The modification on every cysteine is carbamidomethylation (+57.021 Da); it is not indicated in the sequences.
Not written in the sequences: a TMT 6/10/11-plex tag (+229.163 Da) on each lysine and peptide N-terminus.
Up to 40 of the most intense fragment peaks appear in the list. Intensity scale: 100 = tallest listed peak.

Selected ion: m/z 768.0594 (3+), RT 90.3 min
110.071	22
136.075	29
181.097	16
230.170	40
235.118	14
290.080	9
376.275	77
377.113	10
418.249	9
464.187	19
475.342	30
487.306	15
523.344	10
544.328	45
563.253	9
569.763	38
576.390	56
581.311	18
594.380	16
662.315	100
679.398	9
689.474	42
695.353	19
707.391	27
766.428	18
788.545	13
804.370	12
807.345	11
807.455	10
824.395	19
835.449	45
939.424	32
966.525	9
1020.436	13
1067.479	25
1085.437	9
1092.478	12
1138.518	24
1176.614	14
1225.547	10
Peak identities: {"Imm-Y": 136.075, "whole tag": 230.170, "int(CE)": 290.080, "y1": 376.275, "int(SCE)": 377.113, "b2": 418.249, "y2": 475.342, "y3": 576.390, "b3": 581.311, "y4": 689.474, "b4": 695.353, "y5": 788.545, "b5": 824.395, "b6": 939.424, "b7": 1067.479, "b8": 1138.518, "b9": 1225.547}
Putative peptide: STYNEDQASCEVLTVK
ID confidence: high, 99%
Modified residues: only the fixed ones
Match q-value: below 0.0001
From protein: PPM-type phosphatase domain-containing protein (PPM1H, A0ABI7XNA8)
Residues: 89-104
Organism: Felis catus
Measured neutral mass: 2301.156 Da
Order not fixed by the main ion series: S1-T2, C10-E11

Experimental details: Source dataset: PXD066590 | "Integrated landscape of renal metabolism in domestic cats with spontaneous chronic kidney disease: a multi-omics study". Organism(s): Felis catus. Sample conditions: material: kidney cortex. Enzyme: trypsin. For these measurements the instrument was Orbitrap Fusion Lumos.